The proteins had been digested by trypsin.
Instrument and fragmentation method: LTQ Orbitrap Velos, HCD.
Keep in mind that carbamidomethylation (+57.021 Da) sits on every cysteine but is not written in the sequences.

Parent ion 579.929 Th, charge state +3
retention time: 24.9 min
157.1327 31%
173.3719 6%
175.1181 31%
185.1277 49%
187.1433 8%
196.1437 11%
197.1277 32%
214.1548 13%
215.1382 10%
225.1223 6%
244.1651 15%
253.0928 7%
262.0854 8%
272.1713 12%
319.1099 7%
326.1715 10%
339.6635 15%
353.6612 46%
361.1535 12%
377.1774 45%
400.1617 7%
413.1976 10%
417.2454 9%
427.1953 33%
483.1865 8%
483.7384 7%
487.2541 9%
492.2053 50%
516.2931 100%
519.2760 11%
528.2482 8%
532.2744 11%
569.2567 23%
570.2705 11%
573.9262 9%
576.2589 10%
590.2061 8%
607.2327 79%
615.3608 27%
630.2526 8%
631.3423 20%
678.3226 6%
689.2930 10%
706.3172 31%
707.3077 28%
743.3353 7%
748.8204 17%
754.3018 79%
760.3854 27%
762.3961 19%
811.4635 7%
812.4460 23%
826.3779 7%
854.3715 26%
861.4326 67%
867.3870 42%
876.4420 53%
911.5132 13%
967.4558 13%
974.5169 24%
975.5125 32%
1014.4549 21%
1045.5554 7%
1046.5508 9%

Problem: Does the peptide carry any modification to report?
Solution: Yes, specifically deamidation on N10.

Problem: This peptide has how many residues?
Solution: 14 residues.

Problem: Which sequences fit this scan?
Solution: QLTEDHFLFN[+0.9840]DSDR
Probability correct: 99%

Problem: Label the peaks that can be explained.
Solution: 175.1181 = y1 | 187.1433 = internal LT-CO | 197.1277 = internal LT-H2O | 214.1548 = a2 | 215.1382 = internal LT | 225.1223 = b2-NH3 | 253.0928 = internal DH | 326.1715 = b3-NH3 | 353.6612 = b6-H2O^2 | 377.1774 = y3 | 400.1617 = internal DHF | 427.1953 = b7-H2O^2 | 483.1865 = internal TEDH | 483.7384 = b8-H2O^2 | 492.2053 = y4 | 569.2567 = b5-H2O | 573.9262 = parent-H2O^3 | 576.2589 = y9^2 | 590.2061 = y5-NH3 | 607.2327 = y5 | 689.2930 = y11-H2O^2 | 706.3172 = b6-H2O | 707.3077 = b6-NH3 | 748.8204 = y12^2 | 754.3018 = y6 | 854.3715 = b7-NH3 | 867.3870 = y7 | 967.4558 = b8-NH3 | 1014.4549 = y8

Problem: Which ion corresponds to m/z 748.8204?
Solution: The peak at m/z 748.8204 is the ion y12^2, which here means the last 12 residues (TEDHFLFNDSDR), charge 2+.

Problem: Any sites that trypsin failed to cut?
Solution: No site was missed.